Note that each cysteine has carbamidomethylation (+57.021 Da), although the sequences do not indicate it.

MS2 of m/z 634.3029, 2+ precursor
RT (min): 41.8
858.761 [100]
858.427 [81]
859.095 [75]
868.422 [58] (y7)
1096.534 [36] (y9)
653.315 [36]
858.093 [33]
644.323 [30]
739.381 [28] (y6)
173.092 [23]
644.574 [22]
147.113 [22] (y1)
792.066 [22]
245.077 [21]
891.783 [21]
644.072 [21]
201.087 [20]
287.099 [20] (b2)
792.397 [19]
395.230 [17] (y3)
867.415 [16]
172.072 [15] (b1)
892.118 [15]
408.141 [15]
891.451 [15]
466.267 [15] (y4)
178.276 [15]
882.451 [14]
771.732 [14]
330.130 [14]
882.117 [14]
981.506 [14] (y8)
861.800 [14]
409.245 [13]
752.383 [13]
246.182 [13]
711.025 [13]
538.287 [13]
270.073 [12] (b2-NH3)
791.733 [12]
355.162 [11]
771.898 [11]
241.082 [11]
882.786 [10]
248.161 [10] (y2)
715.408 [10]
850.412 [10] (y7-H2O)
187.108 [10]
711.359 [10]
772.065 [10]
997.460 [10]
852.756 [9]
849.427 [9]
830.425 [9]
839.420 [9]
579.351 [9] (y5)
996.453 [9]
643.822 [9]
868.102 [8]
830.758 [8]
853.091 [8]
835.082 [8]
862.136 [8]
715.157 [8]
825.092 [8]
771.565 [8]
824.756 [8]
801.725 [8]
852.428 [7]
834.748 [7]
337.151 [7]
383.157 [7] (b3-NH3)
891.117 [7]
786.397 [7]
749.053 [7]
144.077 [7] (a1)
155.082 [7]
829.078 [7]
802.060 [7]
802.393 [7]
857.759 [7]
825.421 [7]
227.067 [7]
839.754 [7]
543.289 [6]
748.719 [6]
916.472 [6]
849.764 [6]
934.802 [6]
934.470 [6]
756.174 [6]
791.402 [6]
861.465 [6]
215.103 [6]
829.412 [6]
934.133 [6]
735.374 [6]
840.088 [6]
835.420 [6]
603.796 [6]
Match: (carb)-QDLECLAFTK (confidence 85%)
Mods: carbamylation on the N-terminus
Chemical formula: C54H86N14O19S
Mass error: -0.2 ppm
Intensity explained: 19%
Bonds covered: 9 of 9
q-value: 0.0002
Order taken from the database: none

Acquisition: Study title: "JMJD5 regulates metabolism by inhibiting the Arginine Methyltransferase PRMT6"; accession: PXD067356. Species in the dataset: Homo sapiens and Mus musculus. Experimental condition: genotype: JMJD5 wild type. Digestion of the proteins employed trypsin. Instrument: Orbitrap Fusion Lumos (fragmentation by HCD).